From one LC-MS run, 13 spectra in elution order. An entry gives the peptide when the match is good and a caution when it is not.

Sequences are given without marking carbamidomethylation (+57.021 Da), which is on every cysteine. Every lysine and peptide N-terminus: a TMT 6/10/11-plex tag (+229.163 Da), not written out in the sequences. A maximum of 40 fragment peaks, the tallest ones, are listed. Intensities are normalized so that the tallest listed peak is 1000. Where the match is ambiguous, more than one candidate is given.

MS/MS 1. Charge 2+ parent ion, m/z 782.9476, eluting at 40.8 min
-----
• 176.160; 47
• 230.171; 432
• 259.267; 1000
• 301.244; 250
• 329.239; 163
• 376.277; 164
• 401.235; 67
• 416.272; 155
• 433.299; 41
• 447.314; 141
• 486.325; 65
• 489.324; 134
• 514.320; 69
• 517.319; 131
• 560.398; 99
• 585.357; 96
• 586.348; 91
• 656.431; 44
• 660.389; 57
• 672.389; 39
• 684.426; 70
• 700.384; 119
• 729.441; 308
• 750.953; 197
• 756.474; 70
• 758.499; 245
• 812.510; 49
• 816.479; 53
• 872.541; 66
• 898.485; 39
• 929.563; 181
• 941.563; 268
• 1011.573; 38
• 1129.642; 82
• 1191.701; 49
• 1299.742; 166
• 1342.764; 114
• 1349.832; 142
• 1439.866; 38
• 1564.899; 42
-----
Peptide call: GNLAVAM(ox)ATGGK selected as M+1 (prob. 0.80)
Fragment matches: 230.171 (whole tag); 376.277 (y1); 401.235 (b2); 416.272 (y2-17); 433.299 (y2); 486.325 (a3); 514.320 (b3); 585.357 (b4); 656.431 (a5); 684.426 (b5); 816.479 (y7-64)

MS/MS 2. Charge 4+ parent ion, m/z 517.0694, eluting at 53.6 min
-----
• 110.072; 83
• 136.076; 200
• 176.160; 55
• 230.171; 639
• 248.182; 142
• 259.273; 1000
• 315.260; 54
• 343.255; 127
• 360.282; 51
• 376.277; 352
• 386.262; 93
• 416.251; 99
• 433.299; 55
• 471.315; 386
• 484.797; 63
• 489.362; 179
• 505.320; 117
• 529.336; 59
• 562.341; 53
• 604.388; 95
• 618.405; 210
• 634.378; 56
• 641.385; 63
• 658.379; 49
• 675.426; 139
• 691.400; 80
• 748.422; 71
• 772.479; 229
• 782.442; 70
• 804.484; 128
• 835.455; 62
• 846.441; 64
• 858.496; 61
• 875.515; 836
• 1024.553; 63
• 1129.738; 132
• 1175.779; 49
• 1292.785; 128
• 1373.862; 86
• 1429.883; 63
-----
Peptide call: IQYGGSVKPAN(deam)IK selected as M+2 (prob. 0.90)
Chemical formula: C86[13C]12H162N19[15N]3O25
Matched intensity: 45%
Species: Bacillus subtilis
Stretches of unproven order: none
Fragment matches: 136.076 (imm. Y); 230.171 (whole tag); 315.260 (a1); 343.255 (b1); 376.277 (y1); 471.315 (b2); 489.362 (y2); 604.388 (y3); 634.378 (b3); 641.385 (int KPAN(deam)); 675.426 (y4); 691.400 (b4); 748.422 (b5); 772.479 (y5); 835.455 (b6); 1129.738 (y6); 1429.883 (y10)

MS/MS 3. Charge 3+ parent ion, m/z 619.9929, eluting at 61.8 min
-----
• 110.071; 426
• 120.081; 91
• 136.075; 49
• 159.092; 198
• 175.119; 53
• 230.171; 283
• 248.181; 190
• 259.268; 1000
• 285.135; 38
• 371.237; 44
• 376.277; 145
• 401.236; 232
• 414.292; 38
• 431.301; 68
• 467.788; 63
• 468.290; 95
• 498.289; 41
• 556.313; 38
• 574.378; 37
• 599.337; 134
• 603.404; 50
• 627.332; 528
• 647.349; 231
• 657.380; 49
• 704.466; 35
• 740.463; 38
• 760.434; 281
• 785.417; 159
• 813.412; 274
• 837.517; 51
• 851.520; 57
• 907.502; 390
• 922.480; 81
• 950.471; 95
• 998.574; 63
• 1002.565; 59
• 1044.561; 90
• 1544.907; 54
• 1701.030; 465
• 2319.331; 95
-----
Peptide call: GNPEWHFIGSLQSR selected as M+1 (prob. 0.99)
Chemical formula: C81[13C]4H126N23[15N]O23
Matched intensity: 57%
Species: Bacillus subtilis
Stretches of unproven order: G1-N2, G9-S13
Fragment matches: 110.071 (imm. H); 120.081 (imm. F); 159.092 (imm. W); 175.119 (y1); 230.171 (whole tag); 285.135 (int HF); 401.236 (b2); 498.289 (b3); 599.337 (a4); 627.332 (b4); 647.349 (y6); 760.434 (y7); 785.417 (a5); 813.412 (b5); 907.502 (y8); 922.480 (a6); 950.471 (b6); 1044.561 (y9)

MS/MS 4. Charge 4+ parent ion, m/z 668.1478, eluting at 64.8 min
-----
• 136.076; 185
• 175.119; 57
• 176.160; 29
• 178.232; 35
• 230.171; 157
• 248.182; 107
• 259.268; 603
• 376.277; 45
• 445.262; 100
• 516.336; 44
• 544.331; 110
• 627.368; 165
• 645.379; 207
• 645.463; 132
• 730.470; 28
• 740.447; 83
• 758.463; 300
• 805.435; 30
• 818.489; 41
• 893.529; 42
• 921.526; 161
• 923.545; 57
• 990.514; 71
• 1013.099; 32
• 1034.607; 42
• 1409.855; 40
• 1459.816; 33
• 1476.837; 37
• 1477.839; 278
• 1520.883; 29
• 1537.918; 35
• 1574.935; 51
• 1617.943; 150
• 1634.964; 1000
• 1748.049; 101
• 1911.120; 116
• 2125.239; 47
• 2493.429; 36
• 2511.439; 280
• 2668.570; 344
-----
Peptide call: TNVTLYIPQKEYDKIR selected as M+1 (prob. 0.99)
Chemical formula: C114[13C]12H205N26[15N]3O33
Matched intensity: 70%
Species: Bacillus subtilis
Stretches of unproven order: T1-N2, K10-E11, Y12-D13, K14-I15
Fragment matches: 136.076 (imm. Y); 175.119 (y1); 230.171 (whole tag); 445.262 (b2); 516.336 (a3); 544.331 (b3); 627.368 (b4-18); 645.379 (b4); 645.463 (y3); 730.470 (a5); 740.447 (b5-18); 758.463 (b5); 893.529 (a6); 921.526 (b6); 923.545 (y5); 990.514 (int PQKEYD); 1034.607 (b7); 1409.855 (y7); 1520.883 (y8-17); 1537.918 (y8); 1617.943 (y9-17); 1634.964 (y9); 1748.049 (y10); 1911.120 (y11); 2125.239 (y13); 2668.570 (p)

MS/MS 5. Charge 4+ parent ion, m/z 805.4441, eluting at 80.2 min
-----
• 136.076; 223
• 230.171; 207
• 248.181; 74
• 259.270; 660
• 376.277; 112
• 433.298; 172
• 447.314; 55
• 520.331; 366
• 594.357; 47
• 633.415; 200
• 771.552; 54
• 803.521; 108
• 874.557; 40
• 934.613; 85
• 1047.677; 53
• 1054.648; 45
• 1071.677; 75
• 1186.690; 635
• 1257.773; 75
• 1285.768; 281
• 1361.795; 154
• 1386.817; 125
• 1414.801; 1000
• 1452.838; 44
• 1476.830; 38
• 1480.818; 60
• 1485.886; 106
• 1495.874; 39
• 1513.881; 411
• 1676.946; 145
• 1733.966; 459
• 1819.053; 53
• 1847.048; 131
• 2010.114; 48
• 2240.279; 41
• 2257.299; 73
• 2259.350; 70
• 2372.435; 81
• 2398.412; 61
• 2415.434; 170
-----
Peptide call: KAIYHDVEVYGIYN(deam)GYAGLISGK (prob. 0.85) / KAIYHDVEVYGIYNGYAGLISGK selected as M+1 (prob. 0.05)
Chemical formula: C142[13C]12H235N30[15N]3O41
Error: -4.9 ppm
Matched intensity: 66%
Species: Bacillus subtilis
Stretches of unproven order: K1-I3, D6-V7, N14-Y16, G18-L19
Fragment matches for the first candidate: 136.076 (imm. Y); 230.171 (whole tag); 376.277 (y1); 433.298 (y2); 520.331 (y3); 633.415 (y4); 771.552 (b3); 803.521 (y6); 874.557 (y7); 934.613 (b4); 1054.648 (b5-17); 1071.677 (b5); 1257.773 (a7); 1285.768 (b7); 1386.817 (a8); 1414.801 (b8); 1485.886 (a9); 1495.874 (b9-18); 1513.881 (b9); 1676.946 (b10); 1733.966 (b11); 1819.053 (a12); 1847.048 (b12); 2010.114 (b13)

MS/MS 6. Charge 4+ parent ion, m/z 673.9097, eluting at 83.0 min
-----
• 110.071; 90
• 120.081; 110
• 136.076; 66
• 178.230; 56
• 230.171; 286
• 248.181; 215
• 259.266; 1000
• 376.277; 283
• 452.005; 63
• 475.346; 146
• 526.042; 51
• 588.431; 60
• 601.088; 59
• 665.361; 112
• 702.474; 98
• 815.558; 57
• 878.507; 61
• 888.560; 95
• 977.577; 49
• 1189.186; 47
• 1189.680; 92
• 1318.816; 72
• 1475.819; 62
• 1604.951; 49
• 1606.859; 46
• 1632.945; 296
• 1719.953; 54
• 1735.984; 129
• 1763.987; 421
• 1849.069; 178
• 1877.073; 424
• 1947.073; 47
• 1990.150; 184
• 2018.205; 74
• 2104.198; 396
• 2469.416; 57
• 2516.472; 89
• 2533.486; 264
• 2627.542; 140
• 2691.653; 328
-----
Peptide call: KVSDEEKEMLLNLVK selected as M+1 (prob. 0.99)
Chemical formula: C109[13C]16H215N23[15N]4O34S
Matched intensity: 48%
Species: Bacillus subtilis
Stretches of unproven order: K1-D4, E5-E8
Fragment matches: 230.171 (whole tag); 376.277 (y1); 475.346 (y2); 588.431 (y3); 702.474 (y4); 815.558 (y5); 888.560 (b4); 1604.951 (a8); 1632.945 (b8); 1735.984 (a9); 1763.987 (b9); 1849.069 (a10); 1877.073 (b10); 1990.150 (b11); 2104.198 (b12)

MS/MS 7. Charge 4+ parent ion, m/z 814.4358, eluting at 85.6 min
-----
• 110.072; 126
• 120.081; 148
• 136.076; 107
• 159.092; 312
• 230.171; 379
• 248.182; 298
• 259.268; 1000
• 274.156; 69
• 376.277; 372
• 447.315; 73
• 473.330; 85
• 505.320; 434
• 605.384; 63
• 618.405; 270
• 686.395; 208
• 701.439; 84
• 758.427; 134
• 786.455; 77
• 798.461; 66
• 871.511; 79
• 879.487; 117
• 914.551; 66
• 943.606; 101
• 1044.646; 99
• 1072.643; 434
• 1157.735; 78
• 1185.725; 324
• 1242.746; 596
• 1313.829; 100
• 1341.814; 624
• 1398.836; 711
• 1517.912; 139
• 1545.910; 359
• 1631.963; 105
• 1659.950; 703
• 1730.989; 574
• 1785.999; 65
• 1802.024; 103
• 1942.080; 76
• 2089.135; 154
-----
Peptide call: LKNEEIGVGFNAATGEWVN(deam)M(ox)IEK selected as M+1 (prob. 0.65) / LKNEEIGVGFN(deam)AATGEWVNM(ox)IEK selected as M+1 (prob. 0.05)
Fragment matches for the first candidate: 120.081 (imm. F); 159.092 (imm. W); 230.171 (whole tag); 376.277 (y1); 505.320 (y2); 618.405 (y3); 701.439 (y4-64); 943.606 (b4); 1044.646 (a5); 1072.643 (b5); 1157.735 (a6); 1185.725 (b6); 1242.746 (b7); 1313.829 (a8); 1341.814 (b8); 1398.836 (b9); 1517.912 (a10); 1545.910 (b10); 1631.963 (a11); 1659.950 (b11); 1730.989 (b12); 1802.024 (b13); 1942.080 (b15-18); 2089.135 (b16)

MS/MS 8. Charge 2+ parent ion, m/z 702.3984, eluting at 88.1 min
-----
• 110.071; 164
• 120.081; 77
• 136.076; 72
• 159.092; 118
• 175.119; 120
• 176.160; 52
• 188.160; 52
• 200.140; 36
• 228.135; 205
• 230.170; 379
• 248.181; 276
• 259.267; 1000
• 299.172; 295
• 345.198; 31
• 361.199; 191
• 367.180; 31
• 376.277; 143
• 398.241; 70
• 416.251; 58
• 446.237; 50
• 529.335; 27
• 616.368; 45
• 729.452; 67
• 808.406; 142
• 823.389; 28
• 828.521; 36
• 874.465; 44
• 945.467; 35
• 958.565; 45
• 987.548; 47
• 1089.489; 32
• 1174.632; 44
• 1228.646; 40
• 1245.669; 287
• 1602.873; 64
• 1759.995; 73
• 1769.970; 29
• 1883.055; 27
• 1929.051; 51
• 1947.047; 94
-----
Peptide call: WLSLVEAAER selected as M+1 (prob. 0.90)
Chemical formula: C61[13C]4H104N15[15N]O18
Matched intensity: 21%
Species: Bacillus subtilis
Stretches of unproven order: A7-E9
Fragment matches: 159.092 (imm. W); 175.119 (y1); 230.170 (whole tag); 416.251 (b1); 446.237 (y4); 529.335 (b2); 616.368 (b3); 729.452 (b4); 828.521 (b5); 874.465 (y8); 987.548 (y9)

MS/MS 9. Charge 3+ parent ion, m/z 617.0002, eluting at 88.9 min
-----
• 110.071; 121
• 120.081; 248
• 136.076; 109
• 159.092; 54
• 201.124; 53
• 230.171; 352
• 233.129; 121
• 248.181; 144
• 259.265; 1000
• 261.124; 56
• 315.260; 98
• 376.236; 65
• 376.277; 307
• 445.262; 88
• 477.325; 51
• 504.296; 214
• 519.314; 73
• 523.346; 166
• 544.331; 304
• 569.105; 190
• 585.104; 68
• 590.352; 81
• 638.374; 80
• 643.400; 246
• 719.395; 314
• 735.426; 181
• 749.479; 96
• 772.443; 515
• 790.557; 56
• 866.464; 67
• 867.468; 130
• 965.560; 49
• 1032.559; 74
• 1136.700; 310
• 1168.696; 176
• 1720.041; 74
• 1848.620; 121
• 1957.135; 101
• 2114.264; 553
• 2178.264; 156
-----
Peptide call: AFAAEFM(ox)VPDFK selected as M+2 (prob. 0.99)
Chemical formula: C82[13C]8H133N15[15N]2O22S
Matched intensity: 28%
Species: Bacillus subtilis
Stretches of unproven order: A1-A3, M7-V8
Fragment matches: 120.081 (imm. F); 230.171 (whole tag); 376.277 (y1); 519.314 (b3); 523.346 (y2); 590.352 (b4); 638.374 (y3); 719.395 (b5); 735.426 (y4); 866.464 (b6); 867.468 (b6 M+1)

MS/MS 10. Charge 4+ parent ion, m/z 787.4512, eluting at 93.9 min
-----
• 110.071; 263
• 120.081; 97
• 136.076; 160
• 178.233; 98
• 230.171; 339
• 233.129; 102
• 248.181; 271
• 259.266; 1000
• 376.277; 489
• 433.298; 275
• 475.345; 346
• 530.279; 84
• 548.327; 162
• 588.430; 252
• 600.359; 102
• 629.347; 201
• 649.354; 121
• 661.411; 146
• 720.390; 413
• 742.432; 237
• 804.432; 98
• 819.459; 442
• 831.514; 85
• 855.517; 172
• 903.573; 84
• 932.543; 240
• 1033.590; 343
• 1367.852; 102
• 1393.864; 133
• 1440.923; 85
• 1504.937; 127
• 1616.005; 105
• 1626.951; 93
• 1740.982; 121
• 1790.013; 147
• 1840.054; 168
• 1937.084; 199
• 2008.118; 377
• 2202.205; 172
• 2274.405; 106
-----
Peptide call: GENVILLGEDKYFAHGLGILN(deam)GK selected as M+1 (prob. 0.90)
Chemical formula: C136[13C]12H236N31[15N]3O40
Matched intensity: 43%
Species: Bacillus subtilis
Stretches of unproven order: G1-N3, L7-K11, H15-G16, G18-I19
Fragment matches: 110.071 (imm. H); 120.081 (imm. F); 136.076 (imm. Y); 230.171 (whole tag); 376.277 (y1); 433.298 (y2); 530.279 (b3); 548.327 (y3); 629.347 (b4); 661.411 (y4); 742.432 (b5); 831.514 (y6); 855.517 (b6); 1626.951 (b11); 1790.013 (b12); 1937.084 (b13); 2008.118 (b14); 2202.205 (b16)

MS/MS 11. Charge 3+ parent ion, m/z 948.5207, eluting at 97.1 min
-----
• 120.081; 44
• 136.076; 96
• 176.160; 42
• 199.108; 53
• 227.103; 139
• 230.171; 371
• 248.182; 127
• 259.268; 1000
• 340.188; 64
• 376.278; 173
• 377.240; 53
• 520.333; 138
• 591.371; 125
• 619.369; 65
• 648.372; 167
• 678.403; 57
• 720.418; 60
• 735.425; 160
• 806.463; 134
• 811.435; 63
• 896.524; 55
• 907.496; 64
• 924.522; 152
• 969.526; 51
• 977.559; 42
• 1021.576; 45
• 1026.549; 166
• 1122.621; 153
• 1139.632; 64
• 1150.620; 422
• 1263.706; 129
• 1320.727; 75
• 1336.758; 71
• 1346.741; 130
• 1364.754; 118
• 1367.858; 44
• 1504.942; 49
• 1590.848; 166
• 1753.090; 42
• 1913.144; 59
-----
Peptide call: RFDYLPEITPELLGYAGSAGSK selected as M+1 (prob. 0.99)
Chemical formula: C125[13C]8H206N28[15N]2O38
Matched intensity: 68%
Species: Bacillus subtilis
Stretches of unproven order: R1-D3, P10-E11, G20-S21
Fragment matches: 120.081 (imm. F); 136.076 (imm. Y); 199.108 (int TP); 227.103 (int PE); 230.171 (whole tag); 340.188 (int LPE); 376.278 (y1); 520.333 (y3); 591.371 (y4); 648.372 (b3); 678.403 (y5); 735.425 (y6); 806.463 (y7); 811.435 (b4); 896.524 (a5); 907.496 (b5-17); 924.522 (b5); 969.526 (y8); 1021.576 (b6); 1026.549 (y9); 1122.621 (a7); 1139.632 (y10); 1150.620 (b7); 1263.706 (b8); 1336.758 (a9); 1346.741 (b9-18); 1364.754 (b9); 1590.848 (b11)

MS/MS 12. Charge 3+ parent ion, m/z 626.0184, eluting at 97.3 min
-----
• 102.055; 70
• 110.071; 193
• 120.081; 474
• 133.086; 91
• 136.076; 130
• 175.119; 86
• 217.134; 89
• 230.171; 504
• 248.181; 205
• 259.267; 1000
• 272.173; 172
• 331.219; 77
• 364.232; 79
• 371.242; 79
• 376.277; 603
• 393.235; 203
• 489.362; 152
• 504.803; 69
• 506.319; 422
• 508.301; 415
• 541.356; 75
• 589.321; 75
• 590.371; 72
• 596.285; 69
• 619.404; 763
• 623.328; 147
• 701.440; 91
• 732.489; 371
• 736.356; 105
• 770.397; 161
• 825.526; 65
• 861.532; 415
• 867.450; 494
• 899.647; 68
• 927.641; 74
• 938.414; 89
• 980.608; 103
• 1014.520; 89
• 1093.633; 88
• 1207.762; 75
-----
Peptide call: YILIEFPFDHVPR selected as M+1 (prob. 0.99)
Chemical formula: C89[13C]4H136N19[15N]O21
Matched intensity: 61%
Stretches of unproven order: none
Fragment matches: 102.055 (imm. E); 110.071 (imm. H); 120.081 (imm. F); 136.076 (imm. Y); 175.119 (y1); 230.171 (whole tag); 272.173 (y2); 371.242 (y3); 393.235 (b1); 506.319 (b2); 508.301 (y4); 596.285 (int PFDHV); 619.404 (b3); 623.328 (y5); 732.489 (b4); 770.397 (y6); 861.532 (b5); 867.450 (y7); 1014.520 (y8)

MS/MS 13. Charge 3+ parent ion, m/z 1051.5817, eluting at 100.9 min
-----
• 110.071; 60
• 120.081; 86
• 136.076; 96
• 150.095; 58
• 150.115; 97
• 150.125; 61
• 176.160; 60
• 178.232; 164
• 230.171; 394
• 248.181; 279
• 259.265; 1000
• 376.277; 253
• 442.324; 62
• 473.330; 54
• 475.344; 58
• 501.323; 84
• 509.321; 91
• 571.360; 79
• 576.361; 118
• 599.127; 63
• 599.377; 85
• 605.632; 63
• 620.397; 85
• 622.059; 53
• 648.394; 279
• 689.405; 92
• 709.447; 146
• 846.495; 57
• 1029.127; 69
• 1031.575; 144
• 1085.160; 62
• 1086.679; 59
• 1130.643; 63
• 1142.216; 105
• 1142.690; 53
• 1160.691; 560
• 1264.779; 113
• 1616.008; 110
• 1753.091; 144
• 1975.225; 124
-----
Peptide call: TIGFPTANVGLN(deam)N(deam)SYIVPPTGVYAVK (prob. 0.60) / TIGFPTANVGLN(deam)NSYIVPPTGVYAVK selected as M+1 (prob. 0.15) / TIGFPTANVGLNN(deam)SYIVPPTGVYAVK selected as M+1 (prob. 0.10)
Species: Bacillus subtilis
Fragment matches for the first candidate: 120.081 (imm. F); 136.076 (imm. Y); 230.171 (whole tag); 376.277 (y1); 473.330 (a3); 475.344 (y2); 501.323 (b3); 620.397 (a4); 648.394 (b4); 709.447 (y4); 846.495 (b6); 1031.575 (b8); 1130.643 (b9); 1142.690 (y9-18); 1160.691 (y9)

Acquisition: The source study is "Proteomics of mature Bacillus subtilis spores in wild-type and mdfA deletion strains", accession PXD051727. The origin of the sample is Bacillus subtilis PY79. The sample: strain: PY79; material: mature spores; extract: high pH reversed-phase peptide fraction; fraction: 6. Digestion was done with trypsin. MS used: Orbitrap Fusion.